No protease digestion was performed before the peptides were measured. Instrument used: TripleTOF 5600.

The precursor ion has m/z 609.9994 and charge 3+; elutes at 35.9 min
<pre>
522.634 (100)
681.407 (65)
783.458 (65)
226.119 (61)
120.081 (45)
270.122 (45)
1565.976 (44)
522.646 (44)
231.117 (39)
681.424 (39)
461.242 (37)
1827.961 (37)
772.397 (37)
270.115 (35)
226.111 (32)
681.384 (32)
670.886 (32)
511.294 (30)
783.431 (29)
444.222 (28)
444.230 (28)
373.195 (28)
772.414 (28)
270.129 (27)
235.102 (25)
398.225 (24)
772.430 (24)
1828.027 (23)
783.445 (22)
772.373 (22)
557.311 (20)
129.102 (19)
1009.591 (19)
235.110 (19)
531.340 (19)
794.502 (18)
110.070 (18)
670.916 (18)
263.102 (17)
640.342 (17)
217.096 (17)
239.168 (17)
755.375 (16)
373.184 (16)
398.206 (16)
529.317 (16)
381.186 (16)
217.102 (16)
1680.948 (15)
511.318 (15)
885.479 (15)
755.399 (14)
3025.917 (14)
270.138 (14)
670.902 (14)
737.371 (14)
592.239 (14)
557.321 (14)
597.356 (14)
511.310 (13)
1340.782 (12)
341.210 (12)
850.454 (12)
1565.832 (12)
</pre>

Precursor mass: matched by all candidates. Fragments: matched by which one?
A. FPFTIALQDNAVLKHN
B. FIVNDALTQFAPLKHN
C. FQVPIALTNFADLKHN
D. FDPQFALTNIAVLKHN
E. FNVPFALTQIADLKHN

Selected: D, FDPQFALTNIAVLKHN. Matches (b and y ions) = 7 for A, 4 for B, 4 for C, 14 for D and 4 for E.

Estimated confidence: 99%
Peak identities: y14(3+) at 522.634 | y6 at 681.407 | imm(F) at 120.081 | y2 at 270.122 | precursor at 1827.961 | y12(2+) at 670.886 | y4 at 511.294 | internal PQFA at 444.222 | y14(2+) at 783.445 | internal PQFAL at 557.311 | y9 at 1009.591 | a2 at 235.110 | y7 at 794.502 | imm(H) at 110.070 | b2 at 263.102 | internal PQF at 373.184 | y3 at 398.206 | y3-17 at 381.186 | y15 at 1680.948 | y11(2+) at 597.356 | y12 at 1340.782 | y6(2+) at 341.210 | y14 at 1565.832